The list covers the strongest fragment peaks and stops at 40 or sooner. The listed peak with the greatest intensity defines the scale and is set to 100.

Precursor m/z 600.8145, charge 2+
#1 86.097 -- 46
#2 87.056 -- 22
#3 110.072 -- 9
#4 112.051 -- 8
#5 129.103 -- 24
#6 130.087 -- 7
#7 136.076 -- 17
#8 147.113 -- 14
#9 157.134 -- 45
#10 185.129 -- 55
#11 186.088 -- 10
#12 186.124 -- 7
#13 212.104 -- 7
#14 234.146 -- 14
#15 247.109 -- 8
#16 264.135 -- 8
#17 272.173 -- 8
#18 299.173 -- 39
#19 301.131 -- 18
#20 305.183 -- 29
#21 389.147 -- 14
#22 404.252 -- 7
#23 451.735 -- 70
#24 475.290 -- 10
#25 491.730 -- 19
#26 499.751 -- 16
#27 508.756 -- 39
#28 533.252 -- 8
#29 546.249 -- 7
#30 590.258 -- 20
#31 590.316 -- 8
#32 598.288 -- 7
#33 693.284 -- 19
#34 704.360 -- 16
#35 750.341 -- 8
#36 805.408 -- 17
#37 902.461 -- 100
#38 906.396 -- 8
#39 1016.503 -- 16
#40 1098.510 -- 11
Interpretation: LANPTNDAVASK [99%]
Molecular formula: C50H85N15O19; Mass error: -0.1 ppm; Matched intensity: 76%; Backbone bonds with an ion: 10 of 11; Measured neutral mass: 1199.614 Da
Interpreted peaks:
86.097 L/I immonium
87.056 N immonium
129.103 y1-H2O
130.087 y1-NH3
147.113 y1
157.134 a2
185.129 b2
186.088 AN internal
212.104 NP internal
234.146 y2
299.173 b3
305.183 y3
404.252 y4
451.735 y9 2+
475.290 y5
499.751 y10-H2O 2+
508.756 y10 2+
590.316 y6
598.288 PTNDAV internal
704.360 y7
805.408 y8
902.461 y9
1016.503 y10

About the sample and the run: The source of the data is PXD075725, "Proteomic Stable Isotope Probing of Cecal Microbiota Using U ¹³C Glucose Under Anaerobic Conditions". Conditions of this sample: organism: mouse cecal microbiota; treatment: 100% U-13C glucose labelling; medium: deoxygenated M9 medium with 0.3 g/L sodium thioglycolate; setting: anaerobic incubation. Proteolytic enzyme: trypsin. Which instrument and fragmentation? Orbitrap Fusion Lumos and HCD.